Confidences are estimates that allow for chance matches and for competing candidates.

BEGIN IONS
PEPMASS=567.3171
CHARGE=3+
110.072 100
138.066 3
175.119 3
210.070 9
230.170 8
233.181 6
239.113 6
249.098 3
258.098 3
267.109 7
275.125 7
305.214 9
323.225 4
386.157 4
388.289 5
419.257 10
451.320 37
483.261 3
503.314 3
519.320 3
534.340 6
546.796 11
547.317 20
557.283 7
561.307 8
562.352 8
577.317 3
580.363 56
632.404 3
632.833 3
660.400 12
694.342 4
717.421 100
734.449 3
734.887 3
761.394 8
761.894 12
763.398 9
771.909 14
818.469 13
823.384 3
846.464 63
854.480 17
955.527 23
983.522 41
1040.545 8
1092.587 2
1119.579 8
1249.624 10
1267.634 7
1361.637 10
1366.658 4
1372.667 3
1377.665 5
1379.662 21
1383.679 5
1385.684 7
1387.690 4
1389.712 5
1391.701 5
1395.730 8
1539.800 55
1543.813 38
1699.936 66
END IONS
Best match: [+304.2071]-NQLGEHHEK[+304.2071]
Match confidence: almost certain, 99%
PTMs: a TMTpro tag on the N-terminus and a TMTpro tag on K9 | Molecular formula: C61[13C]14H120N18[15N]4O22 | Precursor error: -0.2 ppm | Share of listed intensity explained: 66% | Bonds covered: 8 of 8 | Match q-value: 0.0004 | Protein match: Clustered mitochondria protein homolog (CLUH, A0A9F5MW97) | Protein positions: 1179-1187 | Organism: Python bivittatus | Measured neutral mass: 1698.929 Da
Assigned peaks:
ion	m/z
imm H	110.07
int EH-CO	239.11
int EH-H2O	249.10
int EH	267.11
int HH	275.13
intact tag	305.21
b1	419.26
y1	451.32
b6-H2O++	483.26
a2	519.32
b2	547.32
y2-H2O	562.35
y7++	577.32
y2	580.36
a3	632.40
y8-NH3++	632.83
b3	660.40
b4	717.42
a5	818.47
b5	846.46
y4	854.48
a6	955.53
b6	983.52
y6	1040.55
b8	1249.62
p	1699.94

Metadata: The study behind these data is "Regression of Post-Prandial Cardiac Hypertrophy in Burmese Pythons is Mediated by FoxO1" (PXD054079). The sample was prepared from Python bivittatus. Experimental condition: material: heart ventricle tissue; mixed: pooled feeding timepoints (TMT multiplex). Digest: trypsin. Mass spectrometer: Q Exactive HF-X. Processing: isotope clusters collapsed and converted to charge 1; other peaks left as measured.